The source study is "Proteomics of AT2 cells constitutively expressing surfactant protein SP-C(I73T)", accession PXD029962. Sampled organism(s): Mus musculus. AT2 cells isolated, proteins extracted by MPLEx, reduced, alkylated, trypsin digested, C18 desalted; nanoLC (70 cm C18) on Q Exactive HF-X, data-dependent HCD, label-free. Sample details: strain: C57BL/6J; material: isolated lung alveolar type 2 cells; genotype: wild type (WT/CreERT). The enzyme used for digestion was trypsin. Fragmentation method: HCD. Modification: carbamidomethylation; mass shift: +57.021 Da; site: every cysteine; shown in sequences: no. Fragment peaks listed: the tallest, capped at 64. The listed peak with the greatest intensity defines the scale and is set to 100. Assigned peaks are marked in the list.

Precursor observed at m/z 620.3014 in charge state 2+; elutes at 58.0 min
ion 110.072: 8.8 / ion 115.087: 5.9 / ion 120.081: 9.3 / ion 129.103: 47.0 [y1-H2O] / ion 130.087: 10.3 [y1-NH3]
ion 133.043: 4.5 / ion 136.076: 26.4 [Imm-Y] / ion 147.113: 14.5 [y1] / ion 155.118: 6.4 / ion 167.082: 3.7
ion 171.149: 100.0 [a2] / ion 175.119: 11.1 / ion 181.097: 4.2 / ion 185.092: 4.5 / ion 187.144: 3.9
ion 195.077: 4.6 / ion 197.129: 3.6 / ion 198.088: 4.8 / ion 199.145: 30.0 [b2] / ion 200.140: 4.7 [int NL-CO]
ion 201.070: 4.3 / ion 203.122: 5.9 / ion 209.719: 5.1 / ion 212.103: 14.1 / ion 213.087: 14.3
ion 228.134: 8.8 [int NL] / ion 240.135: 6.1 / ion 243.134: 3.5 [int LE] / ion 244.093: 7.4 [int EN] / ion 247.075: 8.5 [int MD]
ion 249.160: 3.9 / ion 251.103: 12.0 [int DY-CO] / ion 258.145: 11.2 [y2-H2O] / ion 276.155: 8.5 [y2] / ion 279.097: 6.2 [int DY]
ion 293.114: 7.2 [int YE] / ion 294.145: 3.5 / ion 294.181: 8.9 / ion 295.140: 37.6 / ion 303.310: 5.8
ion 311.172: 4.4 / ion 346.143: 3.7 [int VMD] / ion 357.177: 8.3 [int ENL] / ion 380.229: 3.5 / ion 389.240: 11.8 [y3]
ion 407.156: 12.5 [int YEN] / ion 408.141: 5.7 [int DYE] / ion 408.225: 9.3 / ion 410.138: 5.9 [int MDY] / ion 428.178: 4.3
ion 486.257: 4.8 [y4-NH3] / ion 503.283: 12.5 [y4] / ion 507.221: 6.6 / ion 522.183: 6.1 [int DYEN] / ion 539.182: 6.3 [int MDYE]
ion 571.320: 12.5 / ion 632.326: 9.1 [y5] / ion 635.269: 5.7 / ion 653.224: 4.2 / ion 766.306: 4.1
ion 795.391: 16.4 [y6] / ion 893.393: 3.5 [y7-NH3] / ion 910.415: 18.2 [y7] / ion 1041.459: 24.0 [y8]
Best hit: VVMDYENLEK
Confidence in the match: almost certain
Formula: C54H86N12O19S; Precursor mass error: +2.4 ppm; Share of listed intensity explained: 66%